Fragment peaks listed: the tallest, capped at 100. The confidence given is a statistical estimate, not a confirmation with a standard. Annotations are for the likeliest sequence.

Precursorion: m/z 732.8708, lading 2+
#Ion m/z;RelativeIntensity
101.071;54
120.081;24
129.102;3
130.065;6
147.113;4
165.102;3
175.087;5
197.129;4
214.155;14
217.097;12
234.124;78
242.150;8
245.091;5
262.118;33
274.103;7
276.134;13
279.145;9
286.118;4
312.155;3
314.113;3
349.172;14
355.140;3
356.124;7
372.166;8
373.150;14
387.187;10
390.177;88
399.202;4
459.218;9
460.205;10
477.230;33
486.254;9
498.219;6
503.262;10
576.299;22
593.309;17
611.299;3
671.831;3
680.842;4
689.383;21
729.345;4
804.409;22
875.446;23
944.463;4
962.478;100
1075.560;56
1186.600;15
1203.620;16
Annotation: 147.11 is y1; 349.17 is y3; 477.23 is y4; 576.30 is y5; 689.38 is y6; 804.41 is y7; 875.45 is y8; 962.48 is y9; 1075.56 is y10; 1203.62 is y11; 262.12 is b2; 390.18 is b3; 503.26 is b4; 129.10 is y1-H2O; 459.22 is y4-H2O; 460.21 is y4-NH3; 944.46 is y9-H2O; 1186.60 is y11-NH3; 593.31 is y11-H2O^2+; 245.09 is b2-NH3; 372.17 is b3-H2O; 373.15 is b3-NH3; 234.12 is a2; 214.16 is QI-CO internal; 242.15 is QI internal; 274.10 is SAD internal; 276.13 is FQ internal; 387.19 is ISAD internal; 101.07 is imm Q; 120.08 is imm F
Peptide: NFQISADLVQDSK (high)
Precursor error: +1.0 ppm
Share of listed intensity explained: 89%
Stretches of unproven order: N1-F2, D11-S12

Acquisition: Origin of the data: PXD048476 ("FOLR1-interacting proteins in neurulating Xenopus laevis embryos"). Species sampled: Xenopus laevis. The peptides come from proteins digested with trypsin. Acquisition instrument: Q Exactive.